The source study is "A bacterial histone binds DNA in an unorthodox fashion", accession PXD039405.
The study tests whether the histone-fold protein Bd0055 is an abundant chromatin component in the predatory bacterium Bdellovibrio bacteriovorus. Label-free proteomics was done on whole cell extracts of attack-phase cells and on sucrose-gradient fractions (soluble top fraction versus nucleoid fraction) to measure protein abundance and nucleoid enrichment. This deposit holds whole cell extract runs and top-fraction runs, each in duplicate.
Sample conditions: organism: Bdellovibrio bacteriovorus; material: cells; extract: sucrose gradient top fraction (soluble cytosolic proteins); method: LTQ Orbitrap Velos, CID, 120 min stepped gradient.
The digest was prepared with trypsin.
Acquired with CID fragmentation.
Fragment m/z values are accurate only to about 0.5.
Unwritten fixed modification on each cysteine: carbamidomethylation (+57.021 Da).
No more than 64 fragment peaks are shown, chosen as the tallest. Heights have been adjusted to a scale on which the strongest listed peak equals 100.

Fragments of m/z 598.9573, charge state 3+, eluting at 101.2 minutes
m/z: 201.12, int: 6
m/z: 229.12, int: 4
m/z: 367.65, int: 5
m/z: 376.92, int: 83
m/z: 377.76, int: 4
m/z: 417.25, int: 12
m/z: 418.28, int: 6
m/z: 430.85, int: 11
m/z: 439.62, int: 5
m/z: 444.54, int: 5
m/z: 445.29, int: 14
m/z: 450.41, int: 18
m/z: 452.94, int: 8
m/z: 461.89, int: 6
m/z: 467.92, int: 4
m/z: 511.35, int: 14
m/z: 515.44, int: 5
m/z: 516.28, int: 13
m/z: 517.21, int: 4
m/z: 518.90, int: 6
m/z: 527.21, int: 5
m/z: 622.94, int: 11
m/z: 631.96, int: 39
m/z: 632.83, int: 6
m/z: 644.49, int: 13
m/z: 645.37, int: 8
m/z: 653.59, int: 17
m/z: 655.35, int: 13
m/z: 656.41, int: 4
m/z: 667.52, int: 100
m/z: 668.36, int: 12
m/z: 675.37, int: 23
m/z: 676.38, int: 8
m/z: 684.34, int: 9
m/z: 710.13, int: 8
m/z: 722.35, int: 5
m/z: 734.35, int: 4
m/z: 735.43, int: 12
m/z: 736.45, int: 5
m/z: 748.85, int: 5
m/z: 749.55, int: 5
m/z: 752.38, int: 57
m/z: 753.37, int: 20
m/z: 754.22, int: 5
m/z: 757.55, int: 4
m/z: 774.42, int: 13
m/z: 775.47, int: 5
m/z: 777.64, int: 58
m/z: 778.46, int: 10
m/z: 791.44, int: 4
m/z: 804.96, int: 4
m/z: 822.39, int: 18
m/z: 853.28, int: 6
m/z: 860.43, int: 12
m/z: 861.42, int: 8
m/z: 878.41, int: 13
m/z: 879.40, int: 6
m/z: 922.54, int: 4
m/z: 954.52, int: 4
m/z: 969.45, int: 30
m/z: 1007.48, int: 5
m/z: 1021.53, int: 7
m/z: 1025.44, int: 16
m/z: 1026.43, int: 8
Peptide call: QLGYAEFSFPGATHNR - 99%
Mods: none
Molecular formula: C81H115N23O24
Calculated monoisotopic mass: 1793.8485 Da
Error: +0.9 ppm
Intensity explained: 62%
Bonds covered: 8 of 15
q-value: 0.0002
Interpreted peaks: y12^2+ (667.52) | y7^2+ (376.92) | y14^2+ (777.64) | y7 (752.38) | y11^2+ (631.96) | y9-NH3 (969.45) | y7 iso1 (753.37) | y8^2+ (450.41) | b9-H2O (1025.44) | b4-NH3 or y12^3+ (445.29) | b8-H2O (878.41) | y6 (655.35) | b5-NH3 (516.28) | y7-NH3 (735.43) | y11-H2O^2+ (622.94) | b9-H2O iso1 (1026.43) | y4 (527.21) | y13^2+ (748.85) | y7-NH3 iso1 (736.45) | y7-H2O (734.35) | b7-H2O (791.44) | b5-NH3 iso1 (517.21) | y6 iso1 (656.41)